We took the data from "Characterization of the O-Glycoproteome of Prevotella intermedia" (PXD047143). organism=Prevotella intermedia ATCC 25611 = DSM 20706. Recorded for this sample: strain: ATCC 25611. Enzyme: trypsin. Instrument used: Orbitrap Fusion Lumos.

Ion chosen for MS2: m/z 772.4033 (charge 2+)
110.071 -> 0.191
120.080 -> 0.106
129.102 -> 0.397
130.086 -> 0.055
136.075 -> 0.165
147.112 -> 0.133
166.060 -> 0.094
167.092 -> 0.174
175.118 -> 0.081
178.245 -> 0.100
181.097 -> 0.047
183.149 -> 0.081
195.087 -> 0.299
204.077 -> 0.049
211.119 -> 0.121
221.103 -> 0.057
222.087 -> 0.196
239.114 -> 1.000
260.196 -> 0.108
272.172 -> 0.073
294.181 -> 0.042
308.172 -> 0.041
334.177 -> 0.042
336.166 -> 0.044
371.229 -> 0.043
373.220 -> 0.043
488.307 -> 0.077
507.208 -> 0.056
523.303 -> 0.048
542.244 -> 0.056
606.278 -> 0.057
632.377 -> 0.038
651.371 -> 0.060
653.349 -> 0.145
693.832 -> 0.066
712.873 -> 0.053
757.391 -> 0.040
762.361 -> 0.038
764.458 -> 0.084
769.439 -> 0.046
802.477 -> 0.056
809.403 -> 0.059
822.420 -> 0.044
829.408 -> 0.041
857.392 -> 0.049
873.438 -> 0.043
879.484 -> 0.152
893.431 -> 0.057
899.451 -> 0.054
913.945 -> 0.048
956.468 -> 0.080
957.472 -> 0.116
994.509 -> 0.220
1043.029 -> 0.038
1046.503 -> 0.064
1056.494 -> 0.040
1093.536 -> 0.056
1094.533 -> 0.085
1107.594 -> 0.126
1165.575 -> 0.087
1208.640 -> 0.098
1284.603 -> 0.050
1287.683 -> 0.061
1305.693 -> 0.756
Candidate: THPTIDDIYVELK 99%
Precursor mass error: -0.6 ppm; Share of listed intensity explained: 62%; Bonds covered: 10 of 12; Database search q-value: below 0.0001; Observed mass: 1542.792 Da
Ions assigned:
110.071 -> 0.191 "imm H"
120.080 -> 0.106 "?"
129.102 -> 0.397 "y(1)-H2O"
130.086 -> 0.055 "y(1)-NH3"
136.075 -> 0.165 "imm Y"
147.112 -> 0.133 "y(1)"
166.060 -> 0.094 "?"
167.092 -> 0.174 "?"
175.118 -> 0.081 "?"
178.245 -> 0.100 "?"
181.097 -> 0.047 "?"
183.149 -> 0.081 "?"
195.087 -> 0.299 "?"
204.077 -> 0.049 "?"
211.119 -> 0.121 "a(2)"
221.103 -> 0.057 "b(2)-H2O"
222.087 -> 0.196 "?"
239.114 -> 1.000 "b(2)"
260.196 -> 0.108 "y(2)"
272.172 -> 0.073 "?"
294.181 -> 0.042 "?"
308.172 -> 0.041 "a(3)"
334.177 -> 0.042 "?"
336.166 -> 0.044 "b(3)"
371.229 -> 0.043 "y(3)-H2O"
373.220 -> 0.043 "?"
488.307 -> 0.077 "y(4)"
507.208 -> 0.056 "int. DDIY"
523.303 -> 0.048 "?"
542.244 -> 0.056 "int. PTIDD"
606.278 -> 0.057 "?"
632.377 -> 0.038 "?"
651.371 -> 0.060 "y(5)"
653.349 -> 0.145 "y(11)^2"
693.832 -> 0.066 "?"
712.873 -> 0.053 "y(12)-H2O^2"
757.391 -> 0.040 "?"
762.361 -> 0.038 "?"
764.458 -> 0.084 "y(6)"
769.439 -> 0.046 "?"
802.477 -> 0.056 "?"
809.403 -> 0.059 "?"
822.420 -> 0.044 "?"
829.408 -> 0.041 "?"
857.392 -> 0.049 "?"
873.438 -> 0.043 "?"
879.484 -> 0.152 "y(7)"
893.431 -> 0.057 "b(8)"
899.451 -> 0.054 "?"
913.945 -> 0.048 "?"
956.468 -> 0.080 "?"
957.472 -> 0.116 "?"
994.509 -> 0.220 "y(8)"
1043.029 -> 0.038 "?"
1046.503 -> 0.064 "?"
1056.494 -> 0.040 "b(9)"
1093.536 -> 0.056 "?"
1094.533 -> 0.085 "?"
1107.594 -> 0.126 "y(9)"
1165.575 -> 0.087 "?"
1208.640 -> 0.098 "y(10)"
1284.603 -> 0.050 "b(11)"
1287.683 -> 0.061 "y(11)-H2O"
1305.693 -> 0.756 "y(11)"